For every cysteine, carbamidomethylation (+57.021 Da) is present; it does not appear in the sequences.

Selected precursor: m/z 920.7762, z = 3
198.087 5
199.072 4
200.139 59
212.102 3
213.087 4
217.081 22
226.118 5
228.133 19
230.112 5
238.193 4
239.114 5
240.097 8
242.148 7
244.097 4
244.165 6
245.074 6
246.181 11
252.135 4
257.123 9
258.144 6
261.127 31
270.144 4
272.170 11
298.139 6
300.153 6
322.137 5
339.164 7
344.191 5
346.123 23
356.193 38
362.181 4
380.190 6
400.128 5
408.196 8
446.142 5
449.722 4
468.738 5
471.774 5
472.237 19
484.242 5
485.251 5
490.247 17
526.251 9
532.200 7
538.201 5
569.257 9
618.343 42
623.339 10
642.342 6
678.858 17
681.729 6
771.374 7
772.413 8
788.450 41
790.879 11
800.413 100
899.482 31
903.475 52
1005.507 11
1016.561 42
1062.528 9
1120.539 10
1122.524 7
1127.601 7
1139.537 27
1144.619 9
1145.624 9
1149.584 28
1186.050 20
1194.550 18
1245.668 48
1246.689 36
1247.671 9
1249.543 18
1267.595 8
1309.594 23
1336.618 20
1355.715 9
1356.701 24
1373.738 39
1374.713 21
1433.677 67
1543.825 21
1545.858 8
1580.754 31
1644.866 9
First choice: NLQQCEDNNTGIQTQLDAVKDEVK - near certain
Formula: C112H186N34O45S
Calculated monoisotopic mass: 2759.3032 Da
Matched intensity: 48%
Species: Mytilus edulis
Observed mass: 2759.307 Da
Identified fragments: 200.139 is a2 | 212.102 is QT-18 internal | 217.081 is ED-28 internal | 228.133 is b2 | 230.112 is QT internal | 242.148 is LQ internal | 245.074 is ED internal | 246.181 is y2 | 257.123 is QQ internal | 300.153 is LDA internal | 339.164 is b3-17 | 356.193 is b3 | 472.237 is y4-18 | 484.242 is b4 | 490.247 is y4 | 618.343 is y5 | 623.339 is y11(2+) | 678.858 is y12-17(2+) | 772.413 is y14(2+) | 788.450 is y7 | 903.475 is y8 | 1016.561 is y9 | 1127.601 is y10-17 | 1144.619 is y10 | 1145.624 is y10 M+1 | 1194.550 is y21-17(2+) | 1245.668 is y11 | 1249.543 is b22-17(2+) | 1355.715 is y12-18 | 1356.701 is y12-17 | 1373.738 is y12 | 1543.825 is y14 | 1644.866 is y15

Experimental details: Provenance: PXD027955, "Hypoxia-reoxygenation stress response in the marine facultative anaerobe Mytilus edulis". The material is from Mytilus edulis. Recorded for this sample: material: digestive gland mitochondria; extract: phosphoprotein enrichment; treatment: hypoxia-reoxygenation (10 min anoxia, 15 min reoxygenation). Peptides were produced with trypsin as the protease. Spectra from Q Exactive.